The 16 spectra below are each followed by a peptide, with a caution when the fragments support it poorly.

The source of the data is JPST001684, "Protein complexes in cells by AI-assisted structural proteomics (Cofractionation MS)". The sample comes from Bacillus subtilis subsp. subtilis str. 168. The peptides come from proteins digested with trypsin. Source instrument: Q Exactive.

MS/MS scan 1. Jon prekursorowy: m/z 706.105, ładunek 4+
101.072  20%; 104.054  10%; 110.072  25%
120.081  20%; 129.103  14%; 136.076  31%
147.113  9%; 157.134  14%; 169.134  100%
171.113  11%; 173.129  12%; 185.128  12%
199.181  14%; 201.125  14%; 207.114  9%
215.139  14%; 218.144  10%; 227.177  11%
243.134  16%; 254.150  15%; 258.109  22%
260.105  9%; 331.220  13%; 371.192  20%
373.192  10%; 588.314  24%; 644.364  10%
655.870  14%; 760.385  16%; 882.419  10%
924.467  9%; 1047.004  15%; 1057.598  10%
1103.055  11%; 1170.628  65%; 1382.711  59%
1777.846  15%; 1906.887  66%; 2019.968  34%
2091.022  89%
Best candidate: LMQELIAIEEEHPDLRTPDSPTQR with an M+3 precursor
Confidence: very likely, 85%
Calculated mass: 2817.3967 Da
Order not shown by the fragments: L1-Q3, E4-I6, P13-D19, S20-R24
Peak labels:
101.072  20% "imm. Q"; 104.054  10% "imm. M"; 110.072  25% "imm. H"
120.081  20% "?"; 129.103  14% "?"; 136.076  31% "?"
147.113  9% "?"; 157.134  14% "internal IA-CO"; 169.134  100% "?"
171.113  11% "?"; 173.129  12% "?"; 185.128  12% "internal IA"
199.181  14% "internal LI-CO"; 201.125  14% "?"; 207.114  9% "?"
215.139  14% "internal EL-CO"; 218.144  10% "?"; 227.177  11% "internal LI"
243.134  16% "internal EL"; 254.150  15% "?"; 258.109  22% "internal QE"
260.105  9% "internal MQ"; 331.220  13% "?"; 371.192  20% "internal QEL"
373.192  10% "b3+"; 588.314  24% "y5+"; 644.364  10% "?"
655.870  14% "?"; 760.385  16% "y13++"; 882.419  10% "?"
924.467  9% "?"; 1047.004  15% "?"; 1057.598  10% "?"
1103.055  11% "?"; 1170.628  65% "b10+"; 1382.711  59% "y12+"
1777.846  15% "y15+"; 1906.887  66% "y16+"; 2019.968  34% "y17+"
2091.022  89% "y18+"

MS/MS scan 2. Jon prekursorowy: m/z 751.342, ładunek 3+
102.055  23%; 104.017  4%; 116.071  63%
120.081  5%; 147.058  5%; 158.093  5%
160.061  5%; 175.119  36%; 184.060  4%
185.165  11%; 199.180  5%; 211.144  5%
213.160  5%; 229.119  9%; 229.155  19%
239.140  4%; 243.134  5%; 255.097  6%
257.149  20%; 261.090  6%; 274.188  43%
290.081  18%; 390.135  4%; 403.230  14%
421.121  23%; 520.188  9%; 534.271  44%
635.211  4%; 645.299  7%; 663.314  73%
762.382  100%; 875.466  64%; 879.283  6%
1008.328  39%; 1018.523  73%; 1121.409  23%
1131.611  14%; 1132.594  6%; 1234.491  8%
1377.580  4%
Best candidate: C[+71.0371]DMVDDEELLE[+14.0157]LVEMEVR
Confidence: toss-up, 40%
Peak labels:
102.055  23% "imm. E"; 104.017  4% "?"; 116.071  63% "?"
120.081  5% "?"; 147.058  5% "a1+"; 158.093  5% "y1-NH3+"
160.061  5% "?"; 175.119  36% "y1+"; 184.060  4% "?"
185.165  11% "internal LV-CO"; 199.180  5% "?"; 211.144  5% "?"
213.160  5% "internal LV"; 229.119  9% "internal VE"; 229.155  19% "internal LE[+14.0157]-CO"
239.140  4% "internal LE[+14.0157]-H2O"; 243.134  5% "internal EL"; 255.097  6% "?"
257.149  20% "internal LE[+14.0157]"; 261.090  6% "internal EM"; 274.188  43% "y2+"
290.081  18% "b2+"; 390.135  4% "internal EME"; 403.230  14% "y3+"
421.121  23% "b3+"; 520.188  9% "b4+"; 534.271  44% "y4+"
635.211  4% "b5+"; 645.299  7% "y5-H2O+"; 663.314  73% "y5+"
762.382  100% "y6+"; 875.466  64% "y7+"; 879.283  6% "b7+"
1008.328  39% "b8+"; 1018.523  73% "y8+"; 1121.409  23% "b9+"
1131.611  14% "y9+"; 1132.594  6% "?"; 1234.491  8% "b10+"
1377.580  4% "?"

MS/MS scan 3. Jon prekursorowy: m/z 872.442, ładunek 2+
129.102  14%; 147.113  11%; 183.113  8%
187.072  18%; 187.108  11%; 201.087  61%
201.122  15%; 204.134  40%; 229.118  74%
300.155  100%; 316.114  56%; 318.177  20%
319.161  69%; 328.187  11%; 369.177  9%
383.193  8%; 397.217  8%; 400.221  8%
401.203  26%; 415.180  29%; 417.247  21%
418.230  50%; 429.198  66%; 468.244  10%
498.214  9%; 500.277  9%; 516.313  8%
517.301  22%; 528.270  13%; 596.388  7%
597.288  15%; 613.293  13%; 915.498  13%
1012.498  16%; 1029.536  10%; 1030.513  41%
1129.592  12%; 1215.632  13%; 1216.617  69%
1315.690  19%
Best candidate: LDAEVSVDGNNLVVN(+0.98)GK
Confidence: very likely, 95%
Calculated mass: 1742.8687 Da
Order not shown by the fragments: L1-D2, G9-L12
Peak labels:
129.102  14% "y1-H2O+"; 147.113  11% "y1+"; 183.113  8% "?"
187.072  18% "internal DA"; 187.108  11% "y2-NH3+"; 201.087  61% "internal AE"
201.122  15% "a2+"; 204.134  40% "y2+"; 229.118  74% "b2+"
300.155  100% "b3+"; 316.114  56% "internal DAE"; 318.177  20% "?"
319.161  69% "y3+"; 328.187  11% "?"; 369.177  9% "?"
383.193  8% "?"; 397.217  8% "?"; 400.221  8% "y4-H2O+"
401.203  26% "y4-NH3+"; 415.180  29% "internal DAEV"; 417.247  21% "?"
418.230  50% "y4+"; 429.198  66% "b4+"; 468.244  10% "?"
498.214  9% "?"; 500.277  9% "y5-NH3+"; 516.313  8% "?"
517.301  22% "y5+"; 528.270  13% "b5+"; 596.388  7% "?"
597.288  15% "b6-H2O+"; 613.293  13% "?"; 915.498  13% "y9+"
1012.498  16% "y10-H2O+"; 1029.536  10% "?"; 1030.513  41% "y10+"
1129.592  12% "y11+"; 1215.632  13% "?"; 1216.617  69% "y12+"
1315.690  19% "y13+"

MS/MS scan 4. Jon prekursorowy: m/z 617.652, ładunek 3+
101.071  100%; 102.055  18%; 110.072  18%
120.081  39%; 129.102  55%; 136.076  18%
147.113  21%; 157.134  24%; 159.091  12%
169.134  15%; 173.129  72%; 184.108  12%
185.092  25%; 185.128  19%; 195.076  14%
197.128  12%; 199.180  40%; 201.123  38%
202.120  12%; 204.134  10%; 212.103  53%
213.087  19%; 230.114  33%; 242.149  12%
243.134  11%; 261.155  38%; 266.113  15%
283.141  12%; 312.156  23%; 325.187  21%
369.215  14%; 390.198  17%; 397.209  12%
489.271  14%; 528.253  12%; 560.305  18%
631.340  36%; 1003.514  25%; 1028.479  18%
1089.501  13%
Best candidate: LISC[+71.0371]HLGN[-17.0265]GASIAAVEGGK
Confidence: long shot, 35%
Peak labels:
101.071  100% "?"; 102.055  18% "imm. E"; 110.072  18% "imm. H"
120.081  39% "?"; 129.102  55% "y1-H2O+"; 136.076  18% "?"
147.113  21% "y1+"; 157.134  24% "?"; 159.091  12% "?"
169.134  15% "?"; 173.129  72% "?"; 184.108  12% "?"
185.092  25% "?"; 185.128  19% "?"; 195.076  14% "?"
197.128  12% "?"; 199.180  40% "a2+"; 201.123  38% "?"
202.120  12% "?"; 204.134  10% "y2+"; 212.103  53% "?"
213.087  19% "?"; 230.114  33% "?"; 242.149  12% "internal AAV"
243.134  11% "?"; 261.155  38% "y3+"; 266.113  15% "?"
283.141  12% "?"; 312.156  23% "?"; 325.187  21% "?"
369.215  14% "?"; 390.198  17% "y4+"; 397.209  12% "?"
489.271  14% "y5+"; 528.253  12% "?"; 560.305  18% "y6+"
631.340  36% "y7+"; 1003.514  25% "?"; 1028.479  18% "?"
1089.501  13% "?"

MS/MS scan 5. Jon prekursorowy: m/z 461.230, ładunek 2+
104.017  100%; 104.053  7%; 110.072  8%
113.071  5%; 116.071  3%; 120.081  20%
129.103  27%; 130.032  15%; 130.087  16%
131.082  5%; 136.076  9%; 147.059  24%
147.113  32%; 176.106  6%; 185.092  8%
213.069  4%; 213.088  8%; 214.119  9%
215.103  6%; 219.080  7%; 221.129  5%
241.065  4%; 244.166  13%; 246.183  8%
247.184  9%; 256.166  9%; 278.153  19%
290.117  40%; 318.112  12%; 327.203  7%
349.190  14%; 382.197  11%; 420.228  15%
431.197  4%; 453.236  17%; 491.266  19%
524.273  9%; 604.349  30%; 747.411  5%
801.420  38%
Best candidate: C[+71.0371]E[+14.0157]LAAAMK
Confidence: toss-up, 40%
Peak labels:
104.017  100% "?"; 104.053  7% "imm. M"; 110.072  8% "?"
113.071  5% "?"; 116.071  3% "?"; 120.081  20% "?"
129.103  27% "y1-H2O+"; 130.032  15% "?"; 130.087  16% "y1-NH3+"
131.082  5% "?"; 136.076  9% "?"; 147.059  24% "a1+"
147.113  32% "y1+"; 176.106  6% "?"; 185.092  8% "?"
213.069  4% "?"; 213.088  8% "?"; 214.119  9% "internal AAA"
215.103  6% "?"; 219.080  7% "?"; 221.129  5% "?"
241.065  4% "?"; 244.166  13% "?"; 246.183  8% "?"
247.184  9% "?"; 256.166  9% "internal LAA"; 278.153  19% "y2+"
290.117  40% "a2+"; 318.112  12% "b2+"; 327.203  7% "internal LAAA"
349.190  14% "y3+"; 382.197  11% "?"; 420.228  15% "y4+"
431.197  4% "b3+"; 453.236  17% "?"; 491.266  19% "y5+"
524.273  9% "?"; 604.349  30% "y6+"; 747.411  5% "y7+"
801.420  38% "?"

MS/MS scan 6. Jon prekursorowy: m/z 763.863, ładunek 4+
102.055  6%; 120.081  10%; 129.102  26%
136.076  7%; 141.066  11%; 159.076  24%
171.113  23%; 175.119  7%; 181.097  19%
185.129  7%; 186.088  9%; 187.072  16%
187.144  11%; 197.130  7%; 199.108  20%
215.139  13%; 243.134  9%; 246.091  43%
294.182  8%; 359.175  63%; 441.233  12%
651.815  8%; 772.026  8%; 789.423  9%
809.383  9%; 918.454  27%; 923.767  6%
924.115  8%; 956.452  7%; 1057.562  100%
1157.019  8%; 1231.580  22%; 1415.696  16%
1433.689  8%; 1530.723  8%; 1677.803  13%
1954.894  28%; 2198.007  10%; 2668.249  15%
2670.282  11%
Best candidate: GEPTLELN[+0.9840]DKGGYFDLAPTDLGENC[+71.0371]RR
Confidence: very likely, 85%
Peak labels:
102.055  6% "imm. E"; 120.081  10% "imm. F"; 129.102  26% "?"
136.076  7% "imm. Y"; 141.066  11% "?"; 159.076  24% "a2+"
171.113  23% "?"; 175.119  7% "y1+"; 181.097  19% "?"
185.129  7% "?"; 186.088  9% "?"; 187.072  16% "b2+"
187.144  11% "?"; 197.130  7% "?"; 199.108  20% "?"
215.139  13% "?"; 243.134  9% "?"; 246.091  43% "?"
294.182  8% "?"; 359.175  63% "?"; 441.233  12% "internal EPTL"
651.815  8% "y11++"; 772.026  8% "?"; 789.423  9% "?"
809.383  9% "y21+++"; 918.454  27% "y7+"; 923.767  6% "y24+++"
924.115  8% "?"; 956.452  7% "?"; 1057.562  100% "?"
1157.019  8% "y20++"; 1231.580  22% "y10+"; 1415.696  16% "y12+"
1433.689  8% "y25++"; 1530.723  8% "y13+"; 1677.803  13% "y14+"
1954.894  28% "y17+"; 2198.007  10% "y19+"; 2668.249  15% "y23+"
2670.282  11% "?"

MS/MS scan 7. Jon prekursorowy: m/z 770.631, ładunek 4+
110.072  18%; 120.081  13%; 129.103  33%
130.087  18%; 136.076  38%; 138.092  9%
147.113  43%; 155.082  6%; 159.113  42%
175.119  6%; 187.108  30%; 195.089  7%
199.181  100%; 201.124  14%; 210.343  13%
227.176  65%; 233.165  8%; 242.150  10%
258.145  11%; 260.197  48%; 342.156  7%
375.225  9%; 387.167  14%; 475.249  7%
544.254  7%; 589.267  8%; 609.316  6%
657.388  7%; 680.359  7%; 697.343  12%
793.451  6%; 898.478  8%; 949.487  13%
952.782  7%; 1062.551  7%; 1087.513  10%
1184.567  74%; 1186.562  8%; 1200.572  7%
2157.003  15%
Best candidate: MEKILIFGHQN[+0.9840]PDTDTIC[+71.0371]SAIAYADLK
Confidence: toss-up, 45%
Lower-ranked matches: MEKILIFGHQ[+0.9840]NPDTDTIC[+71.0371]SAIAYADLK, long shot, 10%; MEKILIFGHQNPDTDTIC[+71.0371]SAIAYADLK with an M+1 precursor, long shot, 5%
Deamidation and a 13C precursor both add about 1 Da.
Peak labels, assuming the first:
110.072  18% "imm. H"; 120.081  13% "imm. F"; 129.103  33% "y1-H2O+"
130.087  18% "y1-NH3+"; 136.076  38% "imm. Y"; 138.092  9% "?"
147.113  43% "y1+"; 155.082  6% "?"; 159.113  42% "?"
175.119  6% "?"; 187.108  30% "?"; 195.089  7% "?"
199.181  100% "?"; 201.124  14% "?"; 210.343  13% "?"
227.176  65% "?"; 233.165  8% "?"; 242.150  10% "?"
258.145  11% "?"; 260.197  48% "y2+"; 342.156  7% "internal FGH"
375.225  9% "y3+"; 387.167  14% "?"; 475.249  7% "?"
544.254  7% "?"; 589.267  8% "?"; 609.316  6% "y5+"
657.388  7% "?"; 680.359  7% "y6+"; 697.343  12% "?"
793.451  6% "y7+"; 898.478  8% "?"; 949.487  13% "?"
952.782  7% "?"; 1062.551  7% "?"; 1087.513  10% "?"
1184.567  74% "?"; 1186.562  8% "?"; 1200.572  7% "b21++"
2157.003  15% "?"

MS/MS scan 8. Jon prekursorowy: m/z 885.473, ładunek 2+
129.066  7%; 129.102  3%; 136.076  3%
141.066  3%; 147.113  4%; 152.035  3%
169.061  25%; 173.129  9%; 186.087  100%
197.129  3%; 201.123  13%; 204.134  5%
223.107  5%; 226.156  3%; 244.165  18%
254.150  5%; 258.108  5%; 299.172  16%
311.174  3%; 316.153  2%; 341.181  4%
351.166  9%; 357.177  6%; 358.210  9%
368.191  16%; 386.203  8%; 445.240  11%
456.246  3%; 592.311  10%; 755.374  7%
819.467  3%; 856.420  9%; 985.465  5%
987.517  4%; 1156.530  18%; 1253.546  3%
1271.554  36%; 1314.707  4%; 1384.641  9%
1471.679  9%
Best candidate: EGAVVIDVGVNRLEN(+0.98)GK
Confidence: toss-up, 60%
Lower-ranked matches: EGAVVIDVGVN(+0.98)RLENGK, long shot, 15%
These differ only in where the modification sits.
Peak labels, assuming the first:
129.066  7% "?"; 129.102  3% "y1-H2O+"; 136.076  3% "?"
141.066  3% "?"; 147.113  4% "y1+"; 152.035  3% "?"
169.061  25% "b2-H2O+"; 173.129  9% "?"; 186.087  100% "?"
197.129  3% "?"; 201.123  13% "?"; 204.134  5% "y2+"
223.107  5% "?"; 226.156  3% "?"; 244.165  18% "?"
254.150  5% "?"; 258.108  5% "b3+"; 299.172  16% "?"
311.174  3% "?"; 316.153  2% "?"; 341.181  4% "?"
351.166  9% "?"; 357.177  6% "b4+"; 358.210  9% "?"
368.191  16% "?"; 386.203  8% "?"; 445.240  11% "?"
456.246  3% "b5+"; 592.311  10% "y11-H2O++"; 755.374  7% "?"
819.467  3% "?"; 856.420  9% "?"; 985.465  5% "?"
987.517  4% "y9+"; 1156.530  18% "?"; 1253.546  3% "?"
1271.554  36% "?"; 1314.707  4% "y12+"; 1384.641  9% "?"
1471.679  9% "?"

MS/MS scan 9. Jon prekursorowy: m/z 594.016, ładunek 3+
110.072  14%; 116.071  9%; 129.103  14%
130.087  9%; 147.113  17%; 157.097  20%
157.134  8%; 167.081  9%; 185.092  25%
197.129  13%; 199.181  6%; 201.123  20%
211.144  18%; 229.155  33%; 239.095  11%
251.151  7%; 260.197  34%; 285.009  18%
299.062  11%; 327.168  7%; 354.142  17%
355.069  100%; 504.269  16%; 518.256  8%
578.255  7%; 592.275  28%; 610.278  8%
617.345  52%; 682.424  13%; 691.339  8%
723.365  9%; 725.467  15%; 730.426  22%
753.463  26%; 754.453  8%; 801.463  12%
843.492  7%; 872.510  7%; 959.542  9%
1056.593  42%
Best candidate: R(+14.02)LLDLGAPSIIVQNEK
Confidence: long shot, 25%
Lower-ranked matches: RLLD(+14.02)LGAPSIIVQNEK, long shot, 15%
These differ only in where the modification sits.
Peak labels, assuming the first:
110.072  14% "?"; 116.071  9% "?"; 129.103  14% "y1-H2O+"
130.087  9% "y1-NH3+"; 147.113  17% "y1+"; 157.097  20% "?"
157.134  8% "?"; 167.081  9% "?"; 185.092  25% "?"
197.129  13% "?"; 199.181  6% "?"; 201.123  20% "?"
211.144  18% "?"; 229.155  33% "?"; 239.095  11% "?"
251.151  7% "?"; 260.197  34% "?"; 285.009  18% "?"
299.062  11% "?"; 327.168  7% "?"; 354.142  17% "?"
355.069  100% "?"; 504.269  16% "?"; 518.256  8% "y4+"
578.255  7% "?"; 592.275  28% "?"; 610.278  8% "?"
617.345  52% "?"; 682.424  13% "b6+"; 691.339  8% "?"
723.365  9% "?"; 725.467  15% "a7+"; 730.426  22% "?"
753.463  26% "b7+"; 754.453  8% "?"; 801.463  12% "?"
843.492  7% "y7+"; 872.510  7% "?"; 959.542  9% "?"
1056.593  42% "?"

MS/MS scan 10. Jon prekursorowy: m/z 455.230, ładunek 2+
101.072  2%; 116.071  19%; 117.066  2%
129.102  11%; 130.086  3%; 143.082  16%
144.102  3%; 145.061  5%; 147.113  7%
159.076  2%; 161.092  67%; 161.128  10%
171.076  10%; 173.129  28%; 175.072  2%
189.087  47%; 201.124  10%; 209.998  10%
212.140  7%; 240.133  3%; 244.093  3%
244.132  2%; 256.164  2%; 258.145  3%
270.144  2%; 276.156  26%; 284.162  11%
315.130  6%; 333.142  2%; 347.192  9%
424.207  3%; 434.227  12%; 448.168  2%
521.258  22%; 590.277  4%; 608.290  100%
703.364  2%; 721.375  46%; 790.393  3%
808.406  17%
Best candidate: unidentified

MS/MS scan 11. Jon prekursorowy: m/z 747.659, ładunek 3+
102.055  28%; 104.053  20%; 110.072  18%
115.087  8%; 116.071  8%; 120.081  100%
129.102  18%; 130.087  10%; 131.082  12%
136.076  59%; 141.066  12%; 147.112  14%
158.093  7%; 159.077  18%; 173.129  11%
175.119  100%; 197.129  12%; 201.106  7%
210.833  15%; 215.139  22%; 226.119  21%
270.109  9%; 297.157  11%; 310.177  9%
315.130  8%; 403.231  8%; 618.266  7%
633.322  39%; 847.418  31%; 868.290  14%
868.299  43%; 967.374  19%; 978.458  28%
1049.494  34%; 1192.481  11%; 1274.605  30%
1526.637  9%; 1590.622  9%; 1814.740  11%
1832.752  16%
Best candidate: ASENAEIDVPQAMVDTELDR plus a calcium ion in place of two protons (+37.947 Da), site not determined
Confidence: very likely, 90%
Peak labels:
102.055  28% "imm. E"; 104.053  20% "imm. M"; 110.072  18% "?"
115.087  8% "?"; 116.071  8% "?"; 120.081  100% "?"
129.102  18% "?"; 130.087  10% "?"; 131.082  12% "a2+"
136.076  59% "?"; 141.066  12% "b2-H2O+"; 147.112  14% "?"
158.093  7% "y1-NH3+"; 159.077  18% "b2+"; 173.129  11% "?"
175.119  100% "y1+"; 197.129  12% "internal VP"; 201.106  7% "?"
210.833  15% "?"; 215.139  22% "?"; 226.119  21% "internal PQ"
270.109  9% "b3-H2O+"; 297.157  11% "internal PQA"; 310.177  9% "?"
315.130  8% "internal ENA"; 403.231  8% "y3+"; 618.266  7% "?"
633.322  39% "y5+"; 847.418  31% "y7+"; 868.290  14% "?"
868.299  43% "b8+"; 967.374  19% "b9+"; 978.458  28% "y8+"
1049.494  34% "y9+"; 1192.481  11% "b11+"; 1274.605  30% "y11+"
1526.637  9% "y13+"; 1590.622  9% "?"; 1814.740  11% "?"
1832.752  16% "?"

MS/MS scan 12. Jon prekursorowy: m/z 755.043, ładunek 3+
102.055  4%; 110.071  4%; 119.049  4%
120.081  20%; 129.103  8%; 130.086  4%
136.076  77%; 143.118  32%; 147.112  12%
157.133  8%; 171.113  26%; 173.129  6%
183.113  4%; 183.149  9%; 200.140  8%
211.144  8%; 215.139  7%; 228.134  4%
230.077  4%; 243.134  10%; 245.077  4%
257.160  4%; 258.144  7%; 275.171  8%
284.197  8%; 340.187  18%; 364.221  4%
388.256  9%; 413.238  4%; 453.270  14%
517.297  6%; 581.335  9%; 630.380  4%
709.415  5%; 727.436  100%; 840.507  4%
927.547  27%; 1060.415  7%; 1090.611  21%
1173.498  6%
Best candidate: AVIECEDADNLYSIPLELQK
Confidence: very likely, 90%
Peak labels:
102.055  4% "imm. E"; 110.071  4% "?"; 119.049  4% "?"
120.081  20% "?"; 129.103  8% "y1-H2O+"; 130.086  4% "y1-NH3+"
136.076  77% "imm. Y"; 143.118  32% "a2+"; 147.112  12% "y1+"
157.133  8% "?"; 171.113  26% "b2+"; 173.129  6% "?"
183.113  4% "?"; 183.149  9% "internal IP-CO"; 200.140  8% "internal NL-CO"
211.144  8% "internal IP"; 215.139  7% "internal IE-CO"; 228.134  4% "internal NL"
230.077  4% "internal DN"; 243.134  10% "internal IE"; 245.077  4% "internal ED"
257.160  4% "y2-H2O+"; 258.144  7% "y2-NH3+"; 275.171  8% "y2+"
284.197  8% "b3+"; 340.187  18% "internal PLE"; 364.221  4% "y6++"
388.256  9% "y3+"; 413.238  4% "b4+"; 453.270  14% "internal IPLE"
517.297  6% "y4+"; 581.335  9% "?"; 630.380  4% "y5+"
709.415  5% "y6-H2O+"; 727.436  100% "y6+"; 840.507  4% "y7+"
927.547  27% "y8+"; 1060.415  7% "b10+"; 1090.611  21% "y9+"
1173.498  6% "b11+"

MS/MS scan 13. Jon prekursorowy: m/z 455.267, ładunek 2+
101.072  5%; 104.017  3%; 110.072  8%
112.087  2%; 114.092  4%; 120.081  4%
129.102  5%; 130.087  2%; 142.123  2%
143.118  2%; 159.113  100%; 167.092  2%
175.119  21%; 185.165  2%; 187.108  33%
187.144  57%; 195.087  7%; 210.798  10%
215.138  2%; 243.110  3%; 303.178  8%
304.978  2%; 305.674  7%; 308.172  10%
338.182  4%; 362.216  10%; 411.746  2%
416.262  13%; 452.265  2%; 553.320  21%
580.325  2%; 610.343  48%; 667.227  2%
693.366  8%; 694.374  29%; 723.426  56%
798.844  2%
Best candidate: SVLGHIQR
Confidence: near certain, 99%
Calculated mass: 908.5192 Da
Order not shown by the fragments: S1-V2
Peak labels:
101.072  5% "imm. Q"; 104.017  3% "?"; 110.072  8% "imm. H"
112.087  2% "imm. R-NH3"; 114.092  4% "?"; 120.081  4% "?"
129.102  5% "?"; 130.087  2% "?"; 142.123  2% "?"
143.118  2% "?"; 159.113  100% "a2+"; 167.092  2% "internal GH-CO"
175.119  21% "y1+"; 185.165  2% "?"; 187.108  33% "b2+"
187.144  57% "?"; 195.087  7% "internal GH"; 210.798  10% "?"
215.138  2% "?"; 243.110  3% "?"; 303.178  8% "y2+"
304.978  2% "?"; 305.674  7% "y5++"; 308.172  10% "internal LGH"
338.182  4% "?"; 362.216  10% "y6++"; 411.746  2% "?"
416.262  13% "y3+"; 452.265  2% "?"; 553.320  21% "y4+"
580.325  2% "?"; 610.343  48% "y5+"; 667.227  2% "?"
693.366  8% "?"; 694.374  29% "?"; 723.426  56% "y6+"
798.844  2% "?"

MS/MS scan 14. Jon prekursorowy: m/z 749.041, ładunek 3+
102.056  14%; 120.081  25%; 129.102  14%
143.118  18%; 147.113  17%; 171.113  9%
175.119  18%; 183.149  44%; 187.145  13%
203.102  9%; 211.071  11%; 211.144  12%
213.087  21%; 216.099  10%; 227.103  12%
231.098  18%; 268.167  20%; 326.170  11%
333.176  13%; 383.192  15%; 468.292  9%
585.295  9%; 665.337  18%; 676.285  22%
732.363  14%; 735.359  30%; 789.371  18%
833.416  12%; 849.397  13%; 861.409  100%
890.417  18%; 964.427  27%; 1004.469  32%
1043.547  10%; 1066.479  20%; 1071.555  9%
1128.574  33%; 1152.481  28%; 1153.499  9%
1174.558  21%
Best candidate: AIRDEFEPIGLNTLNNN(+0.98)GEK
Confidence: very likely, 85%
Lower-ranked matches: AIRDEFEPIGLNTLN(+0.98)NNGEK, long shot, 5%; AIRDEFEPIGLNTLNN(+0.98)NGEK, long shot, 5%
These differ only in where the modification sits.
Calculated mass: 2244.1022 Da
Order not shown by the fragments: A1-E5, P8-I9, N15-N17, G18-E19
Peak labels, assuming the first:
102.056  14% "imm. E"; 120.081  25% "imm. F"; 129.102  14% "y1-H2O+"
143.118  18% "internal IG-CO"; 147.113  17% "y1+"; 171.113  9% "internal IG"
175.119  18% "?"; 183.149  44% "internal PI-CO"; 187.145  13% "?"
203.102  9% "?"; 211.071  11% "?"; 211.144  12% "internal PI"
213.087  21% "?"; 216.099  10% "internal NT"; 227.103  12% "internal EP"
231.098  18% "?"; 268.167  20% "internal PIG"; 326.170  11% "?"
333.176  13% "y3+"; 383.192  15% "?"; 468.292  9% "?"
585.295  9% "b5+"; 665.337  18% "?"; 676.285  22% "y6+"
732.363  14% "b6+"; 735.359  30% "?"; 789.371  18% "y7+"
833.416  12% "a7+"; 849.397  13% "?"; 861.409  100% "b7+"
890.417  18% "y8+"; 964.427  27% "?"; 1004.469  32% "y9+"
1043.547  10% "a9+"; 1066.479  20% "?"; 1071.555  9% "b9+"
1128.574  33% "b10+"; 1152.481  28% "?"; 1153.499  9% "?"
1174.558  21% "y11+"

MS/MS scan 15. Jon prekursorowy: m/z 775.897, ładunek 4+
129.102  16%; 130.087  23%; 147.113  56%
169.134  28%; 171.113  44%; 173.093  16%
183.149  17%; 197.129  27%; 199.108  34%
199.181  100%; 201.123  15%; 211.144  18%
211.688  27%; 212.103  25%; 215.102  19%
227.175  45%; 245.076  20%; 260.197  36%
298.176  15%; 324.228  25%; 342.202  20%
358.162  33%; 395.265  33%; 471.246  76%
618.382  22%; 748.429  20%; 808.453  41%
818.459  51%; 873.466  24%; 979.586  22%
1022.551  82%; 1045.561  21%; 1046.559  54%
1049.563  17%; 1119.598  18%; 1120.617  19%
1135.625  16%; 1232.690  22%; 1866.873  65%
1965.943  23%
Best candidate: VPTPNVSLVDLVAELNQEVTAEEVNAALK + a calcium ion in place of two protons (+37.947 Da) (site open)
Confidence: toss-up, 40%
Peak labels:
129.102  16% "y1-H2O+"; 130.087  23% "y1-NH3+"; 147.113  56% "y1+"
169.134  28% "a2+"; 171.113  44% "?"; 173.093  16% "?"
183.149  17% "?"; 197.129  27% "b2+"; 199.108  34% "?"
199.181  100% "?"; 201.123  15% "?"; 211.144  18% "?"
211.688  27% "?"; 212.103  25% "?"; 215.102  19% "?"
227.175  45% "?"; 245.076  20% "?"; 260.197  36% "y2+"
298.176  15% "b3+"; 324.228  25% "?"; 342.202  20% "?"
358.162  33% "internal EEV"; 395.265  33% "?"; 471.246  76% "?"
618.382  22% "?"; 748.429  20% "?"; 808.453  41% "b8+"
818.459  51% "?"; 873.466  24% "y8+"; 979.586  22% "?"
1022.551  82% "b10+"; 1045.561  21% "y10+"; 1046.559  54% "?"
1049.563  17% "?"; 1119.598  18% "?"; 1120.617  19% "?"
1135.625  16% "b11+"; 1232.690  22% "?"; 1866.873  65% "y17+"
1965.943  23% "y18+"

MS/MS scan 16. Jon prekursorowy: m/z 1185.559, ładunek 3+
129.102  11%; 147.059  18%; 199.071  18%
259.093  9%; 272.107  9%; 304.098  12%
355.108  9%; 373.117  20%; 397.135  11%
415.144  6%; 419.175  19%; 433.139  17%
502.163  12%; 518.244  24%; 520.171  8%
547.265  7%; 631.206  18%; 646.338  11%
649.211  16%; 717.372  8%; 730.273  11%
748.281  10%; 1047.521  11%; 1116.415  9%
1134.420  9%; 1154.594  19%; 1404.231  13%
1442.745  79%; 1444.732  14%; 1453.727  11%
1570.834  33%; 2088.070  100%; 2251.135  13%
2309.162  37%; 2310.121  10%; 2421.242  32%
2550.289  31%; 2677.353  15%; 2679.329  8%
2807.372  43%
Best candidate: unknown